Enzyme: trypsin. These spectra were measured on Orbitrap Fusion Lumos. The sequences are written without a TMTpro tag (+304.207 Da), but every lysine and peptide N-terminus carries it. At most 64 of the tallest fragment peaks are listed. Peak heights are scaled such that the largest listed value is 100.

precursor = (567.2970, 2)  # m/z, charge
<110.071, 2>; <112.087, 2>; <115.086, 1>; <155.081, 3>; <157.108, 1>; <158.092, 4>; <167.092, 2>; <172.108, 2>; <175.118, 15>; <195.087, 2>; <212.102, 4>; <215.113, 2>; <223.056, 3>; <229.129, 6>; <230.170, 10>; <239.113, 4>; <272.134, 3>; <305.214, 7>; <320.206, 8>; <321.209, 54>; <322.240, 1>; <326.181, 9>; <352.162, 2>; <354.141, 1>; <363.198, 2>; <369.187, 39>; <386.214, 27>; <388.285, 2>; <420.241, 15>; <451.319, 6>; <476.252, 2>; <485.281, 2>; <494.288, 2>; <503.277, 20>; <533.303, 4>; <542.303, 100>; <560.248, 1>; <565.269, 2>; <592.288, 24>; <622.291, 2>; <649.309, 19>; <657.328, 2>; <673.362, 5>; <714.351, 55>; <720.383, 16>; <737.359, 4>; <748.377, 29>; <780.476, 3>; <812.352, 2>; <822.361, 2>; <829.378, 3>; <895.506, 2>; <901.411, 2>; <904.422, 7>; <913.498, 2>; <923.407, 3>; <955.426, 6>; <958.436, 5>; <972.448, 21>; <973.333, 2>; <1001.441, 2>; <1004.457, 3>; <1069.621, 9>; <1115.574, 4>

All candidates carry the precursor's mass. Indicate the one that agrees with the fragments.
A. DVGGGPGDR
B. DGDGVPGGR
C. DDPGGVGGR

Selected: B, DGDGVPGGR. How many b and y ions match? 3 for A, 10 for B and 3 for C.

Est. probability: 0.99
Fragment matches: 112.09 [Imm-R-NH3], 155.08 [internal PG], 157.11 [y1-H2O], 158.09 [y1-NH3], 175.12 [y1], 212.10 [internal PGG], 215.11 [y2-NH3], 272.13 [y3-NH3], 305.21 [intact tag], 369.19 [y4-NH3], 386.21 [y4], 420.24 [b1], 485.28 [y5], 542.30 [y6], 592.29 [b3], 649.31 [b4], 657.33 [y7], 714.35 [y8], 720.38 [a5], 748.38 [b5]